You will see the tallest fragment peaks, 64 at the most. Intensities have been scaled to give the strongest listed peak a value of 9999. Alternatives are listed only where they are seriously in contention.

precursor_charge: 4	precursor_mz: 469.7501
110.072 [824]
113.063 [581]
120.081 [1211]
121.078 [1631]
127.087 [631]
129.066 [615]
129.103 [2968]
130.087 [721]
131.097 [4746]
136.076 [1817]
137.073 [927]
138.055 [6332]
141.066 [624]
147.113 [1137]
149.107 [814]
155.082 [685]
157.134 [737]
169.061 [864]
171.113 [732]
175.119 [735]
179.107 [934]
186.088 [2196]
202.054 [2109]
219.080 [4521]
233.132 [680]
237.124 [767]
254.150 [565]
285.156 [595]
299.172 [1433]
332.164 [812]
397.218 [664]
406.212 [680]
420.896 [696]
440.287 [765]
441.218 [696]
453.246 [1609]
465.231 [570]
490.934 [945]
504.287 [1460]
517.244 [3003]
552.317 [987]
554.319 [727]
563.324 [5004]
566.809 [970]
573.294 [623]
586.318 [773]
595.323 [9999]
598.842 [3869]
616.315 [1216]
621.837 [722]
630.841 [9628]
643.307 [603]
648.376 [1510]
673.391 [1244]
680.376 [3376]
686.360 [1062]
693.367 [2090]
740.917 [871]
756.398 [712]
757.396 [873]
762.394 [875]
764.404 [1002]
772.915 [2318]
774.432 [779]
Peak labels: no ion series assigned
Shortlist: unidentified
Measured neutral mass: 1874.971 Da

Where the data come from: Taxonomy: Arabidopsis thaliana. Arabidopsis transgenic plants expressing TurboID alone or fused to MKK1 or MKK2 were grown with biotin and estradiol, given a short wind treatment, and analysed by proximity-labeling biotinylproteomics with 15N/14N metabolic labeling. The aim was to find proteins near MKK1 and MKK2 in wind force signaling. Sample conditions: material: aerial parts; treatment: wind 4 m/s for 5 min; genotype: MKK1-TurboID transgenic. Which instrument? Orbitrap Fusion Lumos.